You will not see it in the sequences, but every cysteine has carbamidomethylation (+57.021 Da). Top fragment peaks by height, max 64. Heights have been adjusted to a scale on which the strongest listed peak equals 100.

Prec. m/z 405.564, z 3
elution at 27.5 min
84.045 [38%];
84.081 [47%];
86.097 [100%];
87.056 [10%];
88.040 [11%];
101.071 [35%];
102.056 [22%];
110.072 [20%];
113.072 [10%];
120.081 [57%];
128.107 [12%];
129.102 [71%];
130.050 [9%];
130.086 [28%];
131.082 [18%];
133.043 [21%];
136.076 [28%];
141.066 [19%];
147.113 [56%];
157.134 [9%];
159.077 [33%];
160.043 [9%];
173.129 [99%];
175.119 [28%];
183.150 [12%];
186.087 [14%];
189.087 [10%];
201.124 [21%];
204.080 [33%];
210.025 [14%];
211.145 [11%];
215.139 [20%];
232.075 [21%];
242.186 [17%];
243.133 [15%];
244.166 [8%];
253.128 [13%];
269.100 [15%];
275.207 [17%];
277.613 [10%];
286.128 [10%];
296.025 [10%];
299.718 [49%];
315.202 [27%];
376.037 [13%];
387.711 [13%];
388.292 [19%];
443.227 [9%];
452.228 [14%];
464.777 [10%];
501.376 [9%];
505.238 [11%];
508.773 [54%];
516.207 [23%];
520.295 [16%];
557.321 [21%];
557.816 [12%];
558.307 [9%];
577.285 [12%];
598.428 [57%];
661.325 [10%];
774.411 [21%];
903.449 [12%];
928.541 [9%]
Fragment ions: Imm-Q-NH3 (84.045) | Imm-K-NH3 (84.081) | Imm-L/I (86.097) | Imm-N (87.056) | Imm-D (88.040) | Imm-Q (101.071) | y1-H2O (129.102) | y1-NH3 (130.086) | a2 (131.082) | b2-H2O (141.066) | y1 (147.113) | b2 (159.077) | y2 (275.207) | y5 2+ (299.718) | y3 (388.292) | y8 2+ (464.777) | y4 (501.376) | b5 (516.207) | y9-NH3 2+ (520.295) | y10 2+ (557.321) | y5 (598.428) | y8 (928.541)
Peptide: TGQNDTPILKK - firm
Molecular formula: C52H91N15O18
Matched intensity: 47%
Cleavages seen: 9 of 10
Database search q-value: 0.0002
Protein: Sodium/potassium-transporting ATPase subunit alpha (WBGene00102400, A0A2A6CRG1)

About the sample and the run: The study's record names Caenorhabditis briggsae and Pristionchus pacificus. Experimental condition: material: whole animals (gravid adults); genotype: wild type; treatment: IgG control (rabbit IgG); time: adult; extract: immunoprecipitation. The digest was prepared with trypsin. Recorded with HCD fragmentation (instrument: Q Exactive Plus).